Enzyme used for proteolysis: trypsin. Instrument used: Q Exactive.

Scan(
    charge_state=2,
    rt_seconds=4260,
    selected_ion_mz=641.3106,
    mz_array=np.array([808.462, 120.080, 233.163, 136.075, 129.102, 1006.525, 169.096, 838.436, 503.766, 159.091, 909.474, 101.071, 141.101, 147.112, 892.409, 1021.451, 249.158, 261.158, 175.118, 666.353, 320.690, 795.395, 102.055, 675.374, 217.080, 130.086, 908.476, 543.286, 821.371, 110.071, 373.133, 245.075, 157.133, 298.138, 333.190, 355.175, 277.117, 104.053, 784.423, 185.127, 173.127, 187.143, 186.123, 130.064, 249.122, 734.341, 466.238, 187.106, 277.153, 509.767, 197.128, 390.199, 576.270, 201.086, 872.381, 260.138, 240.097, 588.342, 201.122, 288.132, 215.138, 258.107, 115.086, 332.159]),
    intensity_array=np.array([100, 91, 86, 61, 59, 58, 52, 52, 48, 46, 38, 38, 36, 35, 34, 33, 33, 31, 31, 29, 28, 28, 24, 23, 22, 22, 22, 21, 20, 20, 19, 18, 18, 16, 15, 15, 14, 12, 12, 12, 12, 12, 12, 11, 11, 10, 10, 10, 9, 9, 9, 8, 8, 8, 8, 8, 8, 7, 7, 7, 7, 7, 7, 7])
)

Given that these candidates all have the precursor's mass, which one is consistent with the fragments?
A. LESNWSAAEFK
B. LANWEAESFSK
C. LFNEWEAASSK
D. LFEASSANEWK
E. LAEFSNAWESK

D. Counting the matched b and y ions gives 1 for A, 2 for B, 3 for C, 9 for D and 4 for E.

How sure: very strong, 99%
Labelled peaks:
102.055  imm. E
120.080  imm. F
129.102  y1-H2O
130.086  y1-NH3
147.112  y1
159.091  imm. W
233.163  a2
261.158  b2
333.190  y2
390.199  b3
576.270  y4
734.341  y6
821.371  y7
892.409  y8
1021.451  y9